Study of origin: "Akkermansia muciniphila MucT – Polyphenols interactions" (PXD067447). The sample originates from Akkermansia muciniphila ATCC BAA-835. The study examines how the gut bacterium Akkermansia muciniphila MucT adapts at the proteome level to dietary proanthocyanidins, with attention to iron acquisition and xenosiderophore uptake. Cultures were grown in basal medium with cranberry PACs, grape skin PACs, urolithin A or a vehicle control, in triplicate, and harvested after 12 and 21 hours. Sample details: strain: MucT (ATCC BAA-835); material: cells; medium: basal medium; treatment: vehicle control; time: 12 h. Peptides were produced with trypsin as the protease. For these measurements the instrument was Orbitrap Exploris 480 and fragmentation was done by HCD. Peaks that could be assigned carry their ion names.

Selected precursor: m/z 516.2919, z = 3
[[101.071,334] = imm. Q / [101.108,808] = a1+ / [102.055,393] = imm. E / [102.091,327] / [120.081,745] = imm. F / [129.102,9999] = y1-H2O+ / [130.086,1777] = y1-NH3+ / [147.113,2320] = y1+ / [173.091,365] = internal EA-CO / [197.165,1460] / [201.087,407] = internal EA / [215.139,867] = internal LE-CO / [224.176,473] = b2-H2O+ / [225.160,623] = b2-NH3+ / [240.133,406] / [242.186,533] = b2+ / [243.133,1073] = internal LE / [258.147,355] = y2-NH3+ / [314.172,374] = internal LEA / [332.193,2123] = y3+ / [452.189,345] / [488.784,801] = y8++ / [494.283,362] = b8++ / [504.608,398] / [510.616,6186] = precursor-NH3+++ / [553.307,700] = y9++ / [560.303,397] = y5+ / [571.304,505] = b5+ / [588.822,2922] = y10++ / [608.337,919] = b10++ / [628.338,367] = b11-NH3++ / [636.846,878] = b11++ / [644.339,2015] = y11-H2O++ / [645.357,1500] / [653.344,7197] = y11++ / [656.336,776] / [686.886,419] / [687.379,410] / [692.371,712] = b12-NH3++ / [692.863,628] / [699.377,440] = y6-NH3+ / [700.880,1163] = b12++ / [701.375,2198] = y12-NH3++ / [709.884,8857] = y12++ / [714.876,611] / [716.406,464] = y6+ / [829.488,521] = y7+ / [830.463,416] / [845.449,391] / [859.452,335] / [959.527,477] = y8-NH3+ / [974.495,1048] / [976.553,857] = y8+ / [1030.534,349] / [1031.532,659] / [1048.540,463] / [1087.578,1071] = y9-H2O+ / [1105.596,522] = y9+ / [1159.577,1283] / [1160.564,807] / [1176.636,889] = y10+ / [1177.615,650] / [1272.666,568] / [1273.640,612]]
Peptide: KLEAEFIRLDGQK, 0.99
Elemental formula: C69H115N19O21
Calculated mass: 1545.8515 Da
Precursor mass error: +1.5 ppm
Bond coverage: 11 of 12
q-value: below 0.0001
Protein: SLA1 homology domain-containing protein (Amuc_1423, B2UKX2)
Protein's organism: Akkermansia muciniphila
Order not shown by the fragments: L9-D10